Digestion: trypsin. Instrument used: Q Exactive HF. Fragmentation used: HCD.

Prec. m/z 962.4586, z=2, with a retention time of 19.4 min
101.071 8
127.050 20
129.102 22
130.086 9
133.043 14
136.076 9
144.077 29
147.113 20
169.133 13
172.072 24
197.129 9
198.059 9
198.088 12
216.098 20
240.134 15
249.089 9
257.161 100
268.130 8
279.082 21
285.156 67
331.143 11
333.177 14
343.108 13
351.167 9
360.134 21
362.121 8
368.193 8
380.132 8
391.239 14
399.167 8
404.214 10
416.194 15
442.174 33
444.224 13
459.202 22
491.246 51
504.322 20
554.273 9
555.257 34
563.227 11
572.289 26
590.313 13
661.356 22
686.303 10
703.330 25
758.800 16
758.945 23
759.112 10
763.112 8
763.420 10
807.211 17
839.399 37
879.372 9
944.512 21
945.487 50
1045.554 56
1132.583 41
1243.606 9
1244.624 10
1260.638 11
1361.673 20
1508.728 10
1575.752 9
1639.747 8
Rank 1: (cam)-NIMM(ox)TQSPSSLAVSAGEK
Conf.: 65%
Could also be: other (confidence 35%)
Measured neutral mass: 1922.903 Da
Labelled peaks:
147.113,y1+
333.177,y3+
404.214,y4+
491.246,y5+
590.313,y6+
661.356,y7+
1045.554,y11+
1132.583,y12+
1260.638,y13+
1361.673,y14+
1508.728,y15+
1639.747,y16+
172.072,b1+
285.156,b2+
416.194,b3+
563.227,b4+
879.372,b7+
129.102,y1-H2O+
130.086,y1-NH3+
1243.606,y13-NH3+
268.130,b2-NH3+
399.167,b3-NH3+
144.077,a1+
257.161,a2+
198.088,int(QS-H2O)
216.098,int(QS)
249.089,int(M(ox)T)
279.082,int(MM(ox))
362.121,int(MM(ox)T-H2O)
380.132,int(MM(ox)T)
101.071,immonium Q